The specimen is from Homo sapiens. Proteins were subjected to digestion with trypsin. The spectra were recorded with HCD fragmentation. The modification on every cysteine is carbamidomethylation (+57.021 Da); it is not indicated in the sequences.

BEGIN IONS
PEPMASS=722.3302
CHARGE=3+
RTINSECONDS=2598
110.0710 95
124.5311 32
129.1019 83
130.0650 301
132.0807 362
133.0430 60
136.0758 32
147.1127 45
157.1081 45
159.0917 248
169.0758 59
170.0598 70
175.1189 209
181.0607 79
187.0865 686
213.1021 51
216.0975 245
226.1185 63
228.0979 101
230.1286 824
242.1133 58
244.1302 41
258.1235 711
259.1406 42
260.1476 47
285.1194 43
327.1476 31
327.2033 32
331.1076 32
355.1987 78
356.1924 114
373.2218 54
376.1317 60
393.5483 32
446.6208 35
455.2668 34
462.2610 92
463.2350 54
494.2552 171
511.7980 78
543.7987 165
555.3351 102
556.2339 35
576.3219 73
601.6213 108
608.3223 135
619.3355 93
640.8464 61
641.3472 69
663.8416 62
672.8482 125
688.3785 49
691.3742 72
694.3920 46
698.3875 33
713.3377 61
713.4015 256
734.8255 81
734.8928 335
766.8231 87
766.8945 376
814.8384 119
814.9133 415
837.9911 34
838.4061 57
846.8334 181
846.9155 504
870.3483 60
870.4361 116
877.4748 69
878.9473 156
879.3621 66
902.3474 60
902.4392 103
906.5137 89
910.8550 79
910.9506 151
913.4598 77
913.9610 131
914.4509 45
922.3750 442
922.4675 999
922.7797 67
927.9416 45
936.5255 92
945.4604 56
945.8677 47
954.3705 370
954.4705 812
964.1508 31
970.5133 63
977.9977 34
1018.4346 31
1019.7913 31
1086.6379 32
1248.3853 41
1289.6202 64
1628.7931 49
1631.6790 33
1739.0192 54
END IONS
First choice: AWSQCSTEEVPRDM[Oxidation]VPTR, probability 0.90
Chemical formula: C89H141N27O32S2
Monoisotopic mass: 2163.9677 Da
Intensity explained: 24%
Neutral mass: 2163.969 Da
Order taken from the database: A1-W2, S3-T7, P11-D13, M14-V15, P16-T17
Marked peaks:
y1: 175.1189
y3: 373.2218
y5: 619.3355
y8^2: 494.2552
y9^2: 543.7987
y10^2: 608.3223
y11^2: 672.8482
b2: 258.1235
y1-18: 157.1081
y2-17: 259.1406
y3-17: 356.1924
y4-17: 455.2668
y8-64^2: 462.2610
y9-64^2: 511.7980
y11-18^2: 663.8416
b3-18: 327.1476
a2: 230.1286
internal SQC: 376.1317
imm. C(cam): 133.0430
imm. W: 159.0917